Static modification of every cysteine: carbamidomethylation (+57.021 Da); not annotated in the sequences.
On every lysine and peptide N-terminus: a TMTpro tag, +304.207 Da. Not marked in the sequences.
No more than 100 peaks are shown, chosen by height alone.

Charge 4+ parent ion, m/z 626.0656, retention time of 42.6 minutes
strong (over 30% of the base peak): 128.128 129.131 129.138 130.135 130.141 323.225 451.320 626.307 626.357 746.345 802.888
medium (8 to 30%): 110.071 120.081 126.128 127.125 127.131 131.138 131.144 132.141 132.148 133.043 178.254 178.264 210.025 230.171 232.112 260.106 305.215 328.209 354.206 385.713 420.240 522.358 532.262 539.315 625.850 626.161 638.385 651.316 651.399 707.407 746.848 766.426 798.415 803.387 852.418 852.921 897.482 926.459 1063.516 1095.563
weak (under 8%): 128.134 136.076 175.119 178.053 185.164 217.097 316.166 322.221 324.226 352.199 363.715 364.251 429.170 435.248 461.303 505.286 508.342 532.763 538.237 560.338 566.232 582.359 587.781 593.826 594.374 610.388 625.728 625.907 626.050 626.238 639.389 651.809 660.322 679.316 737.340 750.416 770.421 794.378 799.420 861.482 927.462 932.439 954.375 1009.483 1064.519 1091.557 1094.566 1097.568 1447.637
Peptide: FSVCVLGDQQHCDEAK (confidence 0.99)
Modified residues: only the fixed ones
Molecular formula: C94[13C]14H171N25[15N]4O34S2
Theoretical neutral mass: 2500.2336 Da
Error: -0.1 ppm
Matched intensity: 64%
Organism: Mus musculus
Neutral mass: 2500.233 Da
Residues the ladder does not order: F1-S2, G7-D8
Peak identities: immonium H 110.071, immonium F 120.081, tag reporter 126.128, tag reporter 127.125, tag reporter 127.131, tag reporter 128.128, tag reporter 128.134, tag reporter 129.131, tag reporter 129.138, tag reporter 130.135, tag reporter 130.141, tag reporter 131.138, tag reporter 131.144, tag reporter 132.141, tag reporter 132.148, immonium C(cam) 133.043, int. VC-CO 232.112, int. VC 260.106, whole tag 305.215, int. GDQQ 429.170, y1 451.320, y2 522.358, y6++ 532.262, y6++ 13C 532.763, b2 539.315, y7-NH3++ 587.781, a3 610.388, b3 638.385, b3 13C 639.389, y8-H2O++ 651.316, y3 651.399, y8-NH3++ 651.809, y8++ 660.322, y10-H2O++ 737.340, y10++ 746.345, y10++ 13C 746.848, y4 766.426, a4 770.421, y11-NH3++ 794.378, b4 798.415, b4 13C 799.420, y11++ 802.888, y11++ 13C 803.387, y12++ 852.418, y12++ 13C 852.921, b5 897.482, y5 926.459, y5 13C 927.462, y13++ 932.439, y6 1063.516, y6 13C 1064.519

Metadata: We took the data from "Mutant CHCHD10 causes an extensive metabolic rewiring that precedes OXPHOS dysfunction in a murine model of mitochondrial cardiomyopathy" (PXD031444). Origin (species): Mus musculus. Sample conditions: material: heart. The proteins had been digested by trypsin. Peptides were fragmented with HCD and the spectra were recorded on Orbitrap Fusion Lumos.